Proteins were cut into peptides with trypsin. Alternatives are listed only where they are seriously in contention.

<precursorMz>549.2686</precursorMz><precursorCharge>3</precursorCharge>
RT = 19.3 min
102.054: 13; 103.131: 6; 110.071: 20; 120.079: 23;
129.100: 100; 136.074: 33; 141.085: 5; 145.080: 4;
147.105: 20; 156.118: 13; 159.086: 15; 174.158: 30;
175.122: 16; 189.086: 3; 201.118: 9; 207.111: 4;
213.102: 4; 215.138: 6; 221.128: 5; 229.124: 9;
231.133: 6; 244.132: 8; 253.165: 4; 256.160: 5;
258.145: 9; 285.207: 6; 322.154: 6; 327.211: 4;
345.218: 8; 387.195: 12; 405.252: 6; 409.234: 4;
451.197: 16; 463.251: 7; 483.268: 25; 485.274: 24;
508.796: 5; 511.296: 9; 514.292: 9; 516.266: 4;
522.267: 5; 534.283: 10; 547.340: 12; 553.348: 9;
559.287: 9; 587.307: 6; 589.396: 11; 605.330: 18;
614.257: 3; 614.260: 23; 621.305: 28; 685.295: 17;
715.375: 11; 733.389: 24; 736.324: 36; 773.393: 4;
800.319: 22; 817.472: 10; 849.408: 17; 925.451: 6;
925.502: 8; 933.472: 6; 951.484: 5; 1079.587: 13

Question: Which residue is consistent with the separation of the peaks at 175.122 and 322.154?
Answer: Gap 147.032: methionine (M) with oxidation, residue mass 147.035.

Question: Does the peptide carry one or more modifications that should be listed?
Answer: Yes, it is modified: oxidation on M12.

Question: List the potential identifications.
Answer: KYIEAQLDAYEM[Oxidation]R
P(correct): 99%

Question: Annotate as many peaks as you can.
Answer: 102.054 [imm E]; 136.074 [imm Y]; 175.122 [y1]; 322.154 [y2]; 405.252 [b3]; 451.197 [y3]; 534.283 [b4]; 605.330 [b5]; 614.260 [y4]; 685.295 [y5]; 715.375 [b6-H2O]; 733.389 [b6]; 736.324 [y6-CH4SO]; 800.319 [y6]; 849.408 [y7-CH4SO]

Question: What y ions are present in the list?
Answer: y1, y2, y3, y4, y5 and y6.

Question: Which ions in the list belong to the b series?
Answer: b3, b4, b5 and b6.

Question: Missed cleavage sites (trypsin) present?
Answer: 1, on the C-terminal side of K1.

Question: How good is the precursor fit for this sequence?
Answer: By calculation the m/z is 549.2679, which means an error of +1.3 ppm.